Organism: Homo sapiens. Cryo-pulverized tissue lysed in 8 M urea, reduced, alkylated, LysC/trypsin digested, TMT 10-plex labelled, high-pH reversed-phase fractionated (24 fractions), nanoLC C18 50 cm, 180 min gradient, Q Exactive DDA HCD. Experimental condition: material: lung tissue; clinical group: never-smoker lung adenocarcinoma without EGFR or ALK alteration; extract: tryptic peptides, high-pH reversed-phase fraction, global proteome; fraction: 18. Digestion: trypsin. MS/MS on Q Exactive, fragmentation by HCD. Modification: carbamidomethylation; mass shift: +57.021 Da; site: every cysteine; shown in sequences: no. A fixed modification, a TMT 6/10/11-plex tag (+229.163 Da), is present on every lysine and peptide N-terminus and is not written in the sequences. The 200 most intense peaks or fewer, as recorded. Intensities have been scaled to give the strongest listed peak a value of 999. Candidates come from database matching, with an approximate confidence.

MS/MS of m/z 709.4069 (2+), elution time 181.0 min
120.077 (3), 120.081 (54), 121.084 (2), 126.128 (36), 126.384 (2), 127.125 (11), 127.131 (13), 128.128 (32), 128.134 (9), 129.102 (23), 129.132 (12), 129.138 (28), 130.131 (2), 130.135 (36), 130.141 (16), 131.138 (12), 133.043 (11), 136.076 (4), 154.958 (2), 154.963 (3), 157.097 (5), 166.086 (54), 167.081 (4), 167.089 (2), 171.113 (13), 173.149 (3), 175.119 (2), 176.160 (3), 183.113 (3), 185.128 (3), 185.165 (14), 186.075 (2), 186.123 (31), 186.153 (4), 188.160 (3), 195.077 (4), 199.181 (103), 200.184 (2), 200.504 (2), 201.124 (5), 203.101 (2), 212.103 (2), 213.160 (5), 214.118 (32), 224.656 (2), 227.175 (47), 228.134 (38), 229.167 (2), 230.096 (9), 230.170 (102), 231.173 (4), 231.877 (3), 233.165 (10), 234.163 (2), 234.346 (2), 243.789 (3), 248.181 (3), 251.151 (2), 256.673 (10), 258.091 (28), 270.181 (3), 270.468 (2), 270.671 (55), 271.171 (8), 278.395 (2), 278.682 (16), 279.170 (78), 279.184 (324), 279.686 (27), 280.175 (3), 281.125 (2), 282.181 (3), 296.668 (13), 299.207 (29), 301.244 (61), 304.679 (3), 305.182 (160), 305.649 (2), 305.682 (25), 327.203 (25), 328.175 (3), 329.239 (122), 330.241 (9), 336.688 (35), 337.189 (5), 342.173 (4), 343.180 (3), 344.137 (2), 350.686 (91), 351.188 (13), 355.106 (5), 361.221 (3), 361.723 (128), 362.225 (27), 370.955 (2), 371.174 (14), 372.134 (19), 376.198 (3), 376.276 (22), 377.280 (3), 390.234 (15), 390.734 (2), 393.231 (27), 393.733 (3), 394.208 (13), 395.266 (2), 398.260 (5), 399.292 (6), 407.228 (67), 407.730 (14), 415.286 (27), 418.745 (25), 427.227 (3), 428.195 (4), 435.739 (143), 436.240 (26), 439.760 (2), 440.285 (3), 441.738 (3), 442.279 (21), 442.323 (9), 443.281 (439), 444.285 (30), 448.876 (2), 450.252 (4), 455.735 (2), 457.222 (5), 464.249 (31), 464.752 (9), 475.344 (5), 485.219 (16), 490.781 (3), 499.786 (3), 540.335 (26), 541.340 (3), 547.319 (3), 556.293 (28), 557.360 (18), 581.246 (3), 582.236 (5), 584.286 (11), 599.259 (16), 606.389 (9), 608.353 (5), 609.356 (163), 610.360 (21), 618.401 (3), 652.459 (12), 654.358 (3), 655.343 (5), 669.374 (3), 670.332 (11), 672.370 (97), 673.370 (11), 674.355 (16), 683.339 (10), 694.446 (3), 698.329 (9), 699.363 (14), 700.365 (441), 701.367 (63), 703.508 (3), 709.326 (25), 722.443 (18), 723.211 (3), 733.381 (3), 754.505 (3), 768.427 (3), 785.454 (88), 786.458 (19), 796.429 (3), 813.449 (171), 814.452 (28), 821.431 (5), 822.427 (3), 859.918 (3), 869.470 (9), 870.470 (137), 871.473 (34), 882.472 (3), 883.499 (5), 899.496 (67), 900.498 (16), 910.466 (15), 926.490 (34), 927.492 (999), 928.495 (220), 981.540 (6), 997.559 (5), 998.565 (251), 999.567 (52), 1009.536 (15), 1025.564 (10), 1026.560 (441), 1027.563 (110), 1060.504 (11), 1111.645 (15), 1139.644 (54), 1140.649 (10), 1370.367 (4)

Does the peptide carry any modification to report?
None.

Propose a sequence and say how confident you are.
VNPCIGGVILF 99%

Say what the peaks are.
166.09  y(1)
279.17  y(2)
329.24  b(1)
443.28  b(2)
540.34  b(3)
700.37  b(4)
813.45  b(5)
870.47  b(6)
927.49  b(7)
1026.56  b(8)
1139.64  b(9)
683.34  b(4)-17
796.43  b(5)-17
910.47  b(7)-17
1009.54  b(8)-17
301.24  a(1)
415.29  a(2)
672.37  a(4)
785.45  a(5)
899.50  a(7)
998.57  a(8)
1111.65  a(9)
129.10  int. GV-28
157.10  int. GV
171.11  int. IG
185.17  int. VI-28
199.18  int. IL-28
212.10  int. NP
213.16  int. VI
214.12  int. GGV
227.18  int. IL
228.13  int. IGG
230.10  int. PC-28
258.09  int. PC
270.18  int. GVI
327.20  int. IGGV
371.17  int. PCI
372.13  int. NPC
428.20  int. PCIG
485.22  int. NPCI
584.29  int. PCIGGV
120.08  F immonium
133.04  C(cam) immonium
230.17  intact tag
126.13  reporter
127.13  reporter
127.13  reporter
128.13  reporter
128.13  reporter
129.13  reporter
129.14  reporter
130.13  reporter
130.14  reporter
130.14  reporter
131.14  reporter
121.08  F immonium iso1
167.09  y(1) iso1
200.18  int. IL-28 iso1
231.17  intact tag iso1
280.18  y(2) iso1
330.24  b(1) iso1
444.29  b(2) iso1
541.34  b(3) iso1
673.37  a(4) iso1
701.37  b(4) iso1
786.46  a(5) iso1
814.45  b(5) iso1
871.47  b(6) iso1
900.50  a(7) iso1
928.50  b(7) iso1
999.57  a(8) iso1
1027.56  b(8) iso1
1140.65  b(9) iso1

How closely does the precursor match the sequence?
The theoretical value, m/z 709.4074, yields a relative error of -0.7 ppm.